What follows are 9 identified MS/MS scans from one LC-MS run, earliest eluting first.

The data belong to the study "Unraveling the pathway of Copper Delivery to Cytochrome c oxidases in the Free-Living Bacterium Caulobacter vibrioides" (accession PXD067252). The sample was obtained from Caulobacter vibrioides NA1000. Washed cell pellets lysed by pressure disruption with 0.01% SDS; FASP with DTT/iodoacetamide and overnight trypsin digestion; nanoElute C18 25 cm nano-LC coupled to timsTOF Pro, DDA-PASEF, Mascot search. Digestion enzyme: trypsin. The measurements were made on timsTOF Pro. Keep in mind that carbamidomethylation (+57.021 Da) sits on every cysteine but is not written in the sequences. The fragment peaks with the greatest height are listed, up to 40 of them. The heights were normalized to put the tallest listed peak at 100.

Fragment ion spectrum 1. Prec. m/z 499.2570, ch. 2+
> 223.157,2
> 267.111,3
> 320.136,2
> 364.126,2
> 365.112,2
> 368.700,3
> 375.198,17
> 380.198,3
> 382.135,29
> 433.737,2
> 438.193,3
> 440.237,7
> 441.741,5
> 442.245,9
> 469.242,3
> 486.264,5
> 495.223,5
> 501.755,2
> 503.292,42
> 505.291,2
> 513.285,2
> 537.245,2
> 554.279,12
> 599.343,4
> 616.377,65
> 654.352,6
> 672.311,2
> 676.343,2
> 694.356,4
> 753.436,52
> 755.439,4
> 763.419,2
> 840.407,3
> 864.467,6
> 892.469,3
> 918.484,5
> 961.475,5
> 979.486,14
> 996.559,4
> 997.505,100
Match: DEHLKAER
P(correct): 99%
Modifications: none
Theoretical neutral mass: 996.4989 Da
Matched intensity: 77%
Backbone bonds with an ion: 6 of 7
Assignments:
ion	m/z
y3	375.198
y4	503.292
y5	616.377
y6	753.436
y7++	441.741
b3	382.135
b4	495.223
b6	694.356
y4-NH3	486.264
y5-NH3	599.343
y7-H2O	864.467
b3-H2O	364.126
b6-H2O	676.343
precursor	997.505
EH internal	267.111

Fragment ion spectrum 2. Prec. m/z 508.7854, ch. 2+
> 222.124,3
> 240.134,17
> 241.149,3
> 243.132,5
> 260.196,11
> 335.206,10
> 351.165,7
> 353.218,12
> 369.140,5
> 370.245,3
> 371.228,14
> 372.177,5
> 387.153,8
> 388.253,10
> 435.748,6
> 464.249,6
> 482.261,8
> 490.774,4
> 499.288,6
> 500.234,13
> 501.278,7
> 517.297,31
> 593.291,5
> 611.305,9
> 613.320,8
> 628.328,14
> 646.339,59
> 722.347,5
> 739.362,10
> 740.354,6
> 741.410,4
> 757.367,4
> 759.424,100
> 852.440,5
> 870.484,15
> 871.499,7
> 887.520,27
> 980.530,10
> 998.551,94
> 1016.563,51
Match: EKLEEQIK
P(correct): 99%
Modifications: none
Theoretical neutral mass: 1015.5550 Da
Matched intensity: 72%
Backbone bonds with an ion: 6 of 7
Assignments:
ion	m/z
y2	260.196
y3	388.253
y4	517.297
y5	646.339
y6	759.424
y7	887.520
b3	371.228
b6	757.367
y3-H2O	370.245
y4-H2O	499.288
y5-H2O	628.328
y6-H2O	741.410
y7-NH3	870.484
y7-NH3++	435.748
b2-H2O	240.134
b3-H2O	353.218
b4-H2O	482.261
b5-H2O	611.305
b6-H2O	739.362
b7-H2O	852.440
precursor	1016.563
LE internal	243.132
EEQ-H2O internal	369.140
LEE internal	372.177
EEQ internal	387.153
LEEQ internal	500.234

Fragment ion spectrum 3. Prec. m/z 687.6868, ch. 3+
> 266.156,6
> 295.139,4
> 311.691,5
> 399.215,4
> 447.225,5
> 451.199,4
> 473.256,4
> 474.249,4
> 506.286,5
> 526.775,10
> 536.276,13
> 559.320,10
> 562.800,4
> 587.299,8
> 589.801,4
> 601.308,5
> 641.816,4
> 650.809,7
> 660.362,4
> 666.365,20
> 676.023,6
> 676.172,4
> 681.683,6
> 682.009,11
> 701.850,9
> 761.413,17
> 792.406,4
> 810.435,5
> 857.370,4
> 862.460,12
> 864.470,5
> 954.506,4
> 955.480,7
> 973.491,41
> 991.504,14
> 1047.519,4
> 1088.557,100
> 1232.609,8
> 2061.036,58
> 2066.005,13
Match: HKIGVMYGSPETTTGGNALK
P(correct): 90%
Modifications: none
Theoretical neutral mass: 2060.0361 Da
Matched intensity: 66%
Backbone bonds with an ion: 7 of 19
Assignments:
ion	m/z
y6	559.320
y7	660.362
y8	761.413
y9	862.460
y10	991.504
y11	1088.557
y13	1232.609
b9	973.491
b9-H2O	955.480
b10-H2O++	526.775
b12-H2O++	641.816
precursor-H2O+++	681.683
precursor-NH3+++	682.009
precursor	2061.036
GVMY internal	451.199

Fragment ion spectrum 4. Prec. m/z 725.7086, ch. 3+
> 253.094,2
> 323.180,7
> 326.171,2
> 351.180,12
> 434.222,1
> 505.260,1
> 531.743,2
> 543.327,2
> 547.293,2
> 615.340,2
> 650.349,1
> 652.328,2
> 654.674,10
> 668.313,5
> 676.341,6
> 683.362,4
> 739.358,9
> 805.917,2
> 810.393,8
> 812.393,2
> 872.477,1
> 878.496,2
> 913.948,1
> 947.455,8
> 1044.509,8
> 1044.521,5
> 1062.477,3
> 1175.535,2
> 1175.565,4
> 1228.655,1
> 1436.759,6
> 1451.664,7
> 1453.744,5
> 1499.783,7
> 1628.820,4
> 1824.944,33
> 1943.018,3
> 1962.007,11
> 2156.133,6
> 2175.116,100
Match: AAAHPVEPVKIDHAAYACVR
P(correct): 99%
Modifications: only the fixed ones
Theoretical neutral mass: 2174.1055 Da
Matched intensity: 82%
Backbone bonds with an ion: 13 of 19
Assignments:
ion	m/z
y3	434.222
y4	505.260
y5	668.313
y6	739.358
y7	810.393
y8	947.455
y9	1062.477
y9++	531.743
y10	1175.565
y11++	652.328
y13	1499.783
y14	1628.820
y16	1824.944
y17	1962.007
y17+++	654.674
b4	351.180
b6	547.293
b7	676.341
b9	872.477
b12	1228.655
b13++	683.362
b14	1436.759
y14-H2O++	805.917
precursor	2175.116
DH internal	253.094
PVE internal	326.171

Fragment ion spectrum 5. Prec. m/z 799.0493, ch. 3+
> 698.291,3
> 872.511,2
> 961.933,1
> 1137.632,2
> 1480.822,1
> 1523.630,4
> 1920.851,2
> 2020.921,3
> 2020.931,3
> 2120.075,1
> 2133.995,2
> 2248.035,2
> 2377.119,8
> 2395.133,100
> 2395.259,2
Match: CDNDATHTPVFHQVEGLVIDK
P(correct): 90%
Modifications: only the fixed ones
Theoretical neutral mass: 2394.1274 Da
Matched intensity: 87%
Backbone bonds with an ion: 7 of 20
Assignments:
ion	m/z
y8	872.511
y10	1137.632
y13	1480.822
y19	2120.075
b12++	698.291
b13	1523.630
b18	2020.921
b19	2133.995
precursor	2395.133

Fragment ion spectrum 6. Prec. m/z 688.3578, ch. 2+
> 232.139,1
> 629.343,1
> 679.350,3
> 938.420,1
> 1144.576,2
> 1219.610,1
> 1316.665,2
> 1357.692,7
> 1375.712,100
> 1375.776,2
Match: RPFVEWLTDGR
P(correct): 90%
Modifications: none
Theoretical neutral mass: 1374.7044 Da
Matched intensity: 90%
Backbone bonds with an ion: 3 of 10
Assignments:
ion	m/z
y2	232.139
y10	1219.610
b5	629.343
b9	1144.576
precursor-H2O++	679.350
precursor	1375.712

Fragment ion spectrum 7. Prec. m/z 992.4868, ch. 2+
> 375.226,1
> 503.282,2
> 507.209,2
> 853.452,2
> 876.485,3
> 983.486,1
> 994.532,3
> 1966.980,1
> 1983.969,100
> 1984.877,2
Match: YDLDMNEVKPYLQLDK
P(correct): 90%
Modifications: none
Theoretical neutral mass: 1982.9659 Da
Matched intensity: 95%
Backbone bonds with an ion: 5 of 15
Assignments:
ion	m/z
y3	375.226
y4	503.282
y7	876.485
y14++	853.452
b4	507.209
precursor-H2O++	983.486
precursor	1983.969

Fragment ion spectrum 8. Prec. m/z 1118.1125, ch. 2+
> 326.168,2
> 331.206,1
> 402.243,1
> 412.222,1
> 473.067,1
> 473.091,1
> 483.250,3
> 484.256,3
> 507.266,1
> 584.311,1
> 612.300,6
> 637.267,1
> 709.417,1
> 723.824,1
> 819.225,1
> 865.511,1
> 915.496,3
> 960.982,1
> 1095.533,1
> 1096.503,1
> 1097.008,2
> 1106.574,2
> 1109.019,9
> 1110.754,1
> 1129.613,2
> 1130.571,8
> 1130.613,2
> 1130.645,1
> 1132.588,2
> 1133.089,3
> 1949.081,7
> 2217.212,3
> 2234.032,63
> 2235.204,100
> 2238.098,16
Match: ASGAPVEPGAGIVLTGGASQLAGVR
P(correct): 90%
Modifications: none
Theoretical neutral mass: 2234.2019 Da
Matched intensity: 50%
Backbone bonds with an ion: 7 of 24
Assignments:
ion	m/z
y3	331.206
y4	402.243
y10	915.496
y12	1129.613
y21	1949.081
b6	483.250
b7	612.300
b13	1106.574
precursor	2235.204
y12 iso1	1130.613

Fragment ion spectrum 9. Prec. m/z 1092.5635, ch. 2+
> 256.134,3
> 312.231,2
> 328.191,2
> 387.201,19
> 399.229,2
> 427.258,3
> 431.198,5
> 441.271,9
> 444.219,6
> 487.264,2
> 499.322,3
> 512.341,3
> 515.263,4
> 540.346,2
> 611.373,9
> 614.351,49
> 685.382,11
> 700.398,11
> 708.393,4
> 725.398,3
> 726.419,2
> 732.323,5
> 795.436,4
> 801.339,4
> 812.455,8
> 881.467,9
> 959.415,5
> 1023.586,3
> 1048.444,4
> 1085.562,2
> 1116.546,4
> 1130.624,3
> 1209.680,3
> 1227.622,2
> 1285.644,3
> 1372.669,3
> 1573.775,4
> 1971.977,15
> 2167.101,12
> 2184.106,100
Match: LVLDVANSSGLEDWAPELQK
P(correct): 90%
Modifications: none
Theoretical neutral mass: 2183.1110 Da
Matched intensity: 39%
Backbone bonds with an ion: 8 of 19
Assignments:
ion	m/z
y5	614.351
y6	685.382
y11	1285.644
y12	1372.669
y14	1573.775
y18	1971.977
b4	441.271
b5	540.346
b6	611.373
b8	812.455
b7-NH3	708.393
b8-NH3	795.436
b9-H2O	881.467
a5	512.341
VLDV internal	427.258